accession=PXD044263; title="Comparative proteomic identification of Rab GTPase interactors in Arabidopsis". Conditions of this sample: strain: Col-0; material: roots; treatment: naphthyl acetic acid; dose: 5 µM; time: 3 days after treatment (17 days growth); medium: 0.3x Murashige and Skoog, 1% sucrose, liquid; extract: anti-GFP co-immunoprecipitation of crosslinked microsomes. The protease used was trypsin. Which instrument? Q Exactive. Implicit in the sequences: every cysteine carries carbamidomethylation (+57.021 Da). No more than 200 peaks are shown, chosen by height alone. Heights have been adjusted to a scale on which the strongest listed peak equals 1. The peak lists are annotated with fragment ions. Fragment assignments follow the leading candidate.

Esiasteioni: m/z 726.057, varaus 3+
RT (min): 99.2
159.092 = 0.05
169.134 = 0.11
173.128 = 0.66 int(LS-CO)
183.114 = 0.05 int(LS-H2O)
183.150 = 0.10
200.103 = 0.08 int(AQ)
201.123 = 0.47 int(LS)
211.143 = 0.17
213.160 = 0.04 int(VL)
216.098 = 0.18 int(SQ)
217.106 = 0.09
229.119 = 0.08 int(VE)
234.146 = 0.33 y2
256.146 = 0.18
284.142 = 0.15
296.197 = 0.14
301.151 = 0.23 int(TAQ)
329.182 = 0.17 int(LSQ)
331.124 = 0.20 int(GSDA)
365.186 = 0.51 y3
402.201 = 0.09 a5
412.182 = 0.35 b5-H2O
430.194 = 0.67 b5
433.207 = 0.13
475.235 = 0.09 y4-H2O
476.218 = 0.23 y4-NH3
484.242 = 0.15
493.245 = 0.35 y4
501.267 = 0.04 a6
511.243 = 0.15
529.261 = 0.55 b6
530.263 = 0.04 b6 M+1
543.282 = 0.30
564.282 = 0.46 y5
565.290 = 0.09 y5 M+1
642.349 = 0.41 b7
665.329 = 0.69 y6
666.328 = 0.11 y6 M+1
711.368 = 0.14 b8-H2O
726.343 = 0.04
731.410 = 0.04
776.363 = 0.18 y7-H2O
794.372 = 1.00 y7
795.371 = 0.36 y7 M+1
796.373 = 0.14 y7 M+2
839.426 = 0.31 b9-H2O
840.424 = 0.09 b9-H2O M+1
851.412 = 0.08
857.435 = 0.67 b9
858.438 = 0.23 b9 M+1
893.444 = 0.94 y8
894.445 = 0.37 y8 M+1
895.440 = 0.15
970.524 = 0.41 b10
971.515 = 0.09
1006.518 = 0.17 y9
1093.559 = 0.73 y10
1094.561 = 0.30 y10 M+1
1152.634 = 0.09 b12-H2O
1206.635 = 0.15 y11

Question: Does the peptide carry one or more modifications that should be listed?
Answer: No, there is none to report.

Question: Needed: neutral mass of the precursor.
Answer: 2175.149 Da, from (m/z − 1.00728) × 3.

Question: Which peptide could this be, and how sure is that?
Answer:
1. VGSDAVLSQIISLVETAQMSK (very high)